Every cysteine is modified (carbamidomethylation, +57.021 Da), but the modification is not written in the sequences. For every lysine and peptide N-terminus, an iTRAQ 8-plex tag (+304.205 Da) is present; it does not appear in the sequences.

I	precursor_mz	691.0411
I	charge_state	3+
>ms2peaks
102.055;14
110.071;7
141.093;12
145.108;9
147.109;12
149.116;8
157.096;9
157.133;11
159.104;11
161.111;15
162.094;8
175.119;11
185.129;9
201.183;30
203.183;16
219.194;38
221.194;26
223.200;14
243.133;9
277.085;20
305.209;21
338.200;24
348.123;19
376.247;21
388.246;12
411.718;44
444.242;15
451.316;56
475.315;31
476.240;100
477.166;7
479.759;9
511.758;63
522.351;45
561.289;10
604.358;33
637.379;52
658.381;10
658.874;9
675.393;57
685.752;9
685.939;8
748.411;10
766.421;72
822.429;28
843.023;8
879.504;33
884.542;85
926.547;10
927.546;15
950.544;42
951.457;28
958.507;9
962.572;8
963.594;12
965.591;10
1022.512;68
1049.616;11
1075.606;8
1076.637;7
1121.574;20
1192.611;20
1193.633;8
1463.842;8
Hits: {"AVEAM(ox)EAVALEDAK": "99%"}
Modifications: oxidation on M5
Chemical formula: C75[13C]14H151N21[15N]2O30S
Calculated mass: 2070.1128 Da
Explained intensity: 49%
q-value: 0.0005
From protein: Uncharacterized protein (PTTT1_LOCUS11081, A0A8J9TGU5)
Organism: Phaeodactylum tricornutum
Residues the ladder does not order: E6-A7
Peak annotations: 766.421 -> y4; 1022.512 -> b7; 675.393 -> b4; 451.316 -> y1; 637.379 -> y3; 522.351 -> y2; 950.544 -> y6; 604.358 -> b3; 879.504 -> y5; 475.315 -> b2; 822.429 -> b5; 376.247 -> b1; 305.209 -> cleaved tag; 277.085 -> M(ox)E internal; 1192.611 -> b9; 1121.574 -> b8; 348.123 -> EAM(ox) internal; 102.055 -> E immonium; 157.133 -> AL-CO internal; 1049.616 -> y7; 748.411 -> y4-H2O; 243.133 -> LE internal; 958.507 -> b7-CH4SO; 185.129 -> AL internal; 477.166 -> EAM(ox)E internal

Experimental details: This sample is of Phaeodactylum tricornutum origin. Experimental condition: material: cells. Proteins were digested with trypsin. The experiment used LTQ Orbitrap Velos as its mass spectrometer.